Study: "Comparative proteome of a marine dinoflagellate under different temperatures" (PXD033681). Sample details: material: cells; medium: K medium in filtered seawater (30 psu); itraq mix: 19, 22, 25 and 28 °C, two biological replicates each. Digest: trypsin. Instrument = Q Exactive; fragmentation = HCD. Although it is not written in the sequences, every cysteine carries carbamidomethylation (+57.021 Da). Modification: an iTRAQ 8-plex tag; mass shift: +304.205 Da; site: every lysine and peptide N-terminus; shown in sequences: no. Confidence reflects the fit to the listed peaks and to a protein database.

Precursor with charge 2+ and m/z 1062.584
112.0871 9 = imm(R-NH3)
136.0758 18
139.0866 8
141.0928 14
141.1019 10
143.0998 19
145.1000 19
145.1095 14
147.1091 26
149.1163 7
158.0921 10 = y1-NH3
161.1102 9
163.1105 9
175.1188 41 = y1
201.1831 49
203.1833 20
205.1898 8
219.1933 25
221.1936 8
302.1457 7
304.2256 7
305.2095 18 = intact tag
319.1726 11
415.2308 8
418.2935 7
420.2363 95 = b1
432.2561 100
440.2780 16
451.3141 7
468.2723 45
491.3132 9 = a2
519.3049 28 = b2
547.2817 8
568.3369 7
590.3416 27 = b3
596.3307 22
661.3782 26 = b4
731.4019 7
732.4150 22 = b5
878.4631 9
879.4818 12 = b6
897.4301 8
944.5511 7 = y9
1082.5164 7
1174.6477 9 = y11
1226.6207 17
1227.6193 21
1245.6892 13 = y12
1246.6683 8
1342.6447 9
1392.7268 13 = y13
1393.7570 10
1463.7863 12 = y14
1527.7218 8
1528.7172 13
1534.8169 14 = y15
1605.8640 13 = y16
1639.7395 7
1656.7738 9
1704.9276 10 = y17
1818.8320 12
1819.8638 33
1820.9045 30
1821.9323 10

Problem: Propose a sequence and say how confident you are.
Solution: DVAAAFATESVQAAVLTR
Confidence: 0.99

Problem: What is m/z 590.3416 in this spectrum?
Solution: For m/z 590.3416, the assignment is b3: the first 3 residues (DVA), charge 1+.